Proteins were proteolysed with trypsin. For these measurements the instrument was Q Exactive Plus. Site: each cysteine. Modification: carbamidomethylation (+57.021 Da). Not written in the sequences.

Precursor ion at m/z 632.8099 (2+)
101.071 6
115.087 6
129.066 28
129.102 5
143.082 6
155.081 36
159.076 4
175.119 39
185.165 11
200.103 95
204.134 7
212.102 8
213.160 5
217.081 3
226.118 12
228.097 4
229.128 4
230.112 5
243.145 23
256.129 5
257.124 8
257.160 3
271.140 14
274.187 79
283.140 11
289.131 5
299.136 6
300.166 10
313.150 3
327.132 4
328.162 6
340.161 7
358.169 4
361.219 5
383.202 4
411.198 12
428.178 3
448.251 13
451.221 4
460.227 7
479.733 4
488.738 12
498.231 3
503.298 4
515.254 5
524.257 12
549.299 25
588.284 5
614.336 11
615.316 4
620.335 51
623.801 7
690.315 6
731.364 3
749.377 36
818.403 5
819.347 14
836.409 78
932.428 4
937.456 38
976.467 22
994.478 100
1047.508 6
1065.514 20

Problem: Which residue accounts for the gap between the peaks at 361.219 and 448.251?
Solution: The spacing comes out at 87.032. That corresponds to serine (S), residue mass 87.032.

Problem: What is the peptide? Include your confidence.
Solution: AGAAGTSEATSSVR
Assignment confidence: 0.99

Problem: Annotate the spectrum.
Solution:
101.071: a2
115.087: AA-CO internal
129.066: b2
143.082: AA internal
159.076: GT internal
175.119: y1
200.103: b3
212.102: AGT-H2O internal
217.081: SE internal
230.112: AGT internal
243.145: a4
257.124: GAAG internal
257.160: y2-NH3
271.140: b4
274.187: y2
300.166: a5
328.162: b5
361.219: y3
411.198: b6-H2O
448.251: y4
460.227: y9-H2O(2+)
488.738: y10-H2O(2+)
498.231: b7-H2O
524.257: y11-H2O(2+)
549.299: y5
588.284: y13-H2O(2+)
620.335: y6
623.801: precursor-H2O(2+)
731.364: y7-H2O
749.377: y7
818.403: y8-H2O
836.409: y8
937.456: y9
976.467: y10-H2O
994.478: y10
1047.508: y11-H2O
1065.514: y11